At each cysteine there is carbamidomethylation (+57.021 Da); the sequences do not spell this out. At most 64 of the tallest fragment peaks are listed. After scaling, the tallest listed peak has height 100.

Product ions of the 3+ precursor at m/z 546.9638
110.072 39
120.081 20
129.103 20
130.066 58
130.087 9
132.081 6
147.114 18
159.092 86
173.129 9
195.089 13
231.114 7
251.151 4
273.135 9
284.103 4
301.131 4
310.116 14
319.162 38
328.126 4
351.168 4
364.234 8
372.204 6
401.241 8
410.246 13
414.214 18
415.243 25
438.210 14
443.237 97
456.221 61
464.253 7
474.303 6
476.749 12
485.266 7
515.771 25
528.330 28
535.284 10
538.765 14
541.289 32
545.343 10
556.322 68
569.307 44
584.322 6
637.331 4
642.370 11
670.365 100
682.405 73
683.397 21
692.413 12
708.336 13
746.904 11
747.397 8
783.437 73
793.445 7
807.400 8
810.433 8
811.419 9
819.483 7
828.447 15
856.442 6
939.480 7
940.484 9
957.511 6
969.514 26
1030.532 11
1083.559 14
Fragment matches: imm H at 110.07; y1-H2O at 129.10; y1-NH3 at 130.09; y1 at 147.11; imm W at 159.09; HG internal at 195.09; IH internal at 251.15; NW-CO internal at 273.14; NW internal at 301.13; HGD internal at 310.12; y3 at 319.16; LIH internal at 364.23; b4 at 372.20; INW internal at 414.21; a5 at 415.24; y4-H2O at 438.21; b5 at 443.24; y4 at 456.22; y8-NH3++ at 476.75; y8++ at 485.27; a6 at 528.33; precursor-NH3+++ at 541.29; b6 at 556.32; y5 at 569.31; a7 at 642.37; b7 at 670.37; y7 at 783.44; a8 at 828.45; b8 at 856.44; b9-H2O at 939.48; y8 at 969.51; y9 at 1083.56
Sequences that fit: {"RGASAINWTLIHGDK": "confident, 99%"}
PTMs: none; Elemental formula: C72H115N23O21; Monoisotopic mass: 1637.8638 Da; Mass error: +3.5 ppm; Bonds covered: 9 of 14; Order taken from the database: R1-S4, T9-L10, G13-D14

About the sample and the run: Origin (species): Homo sapiens. The fragmentation method was HCD.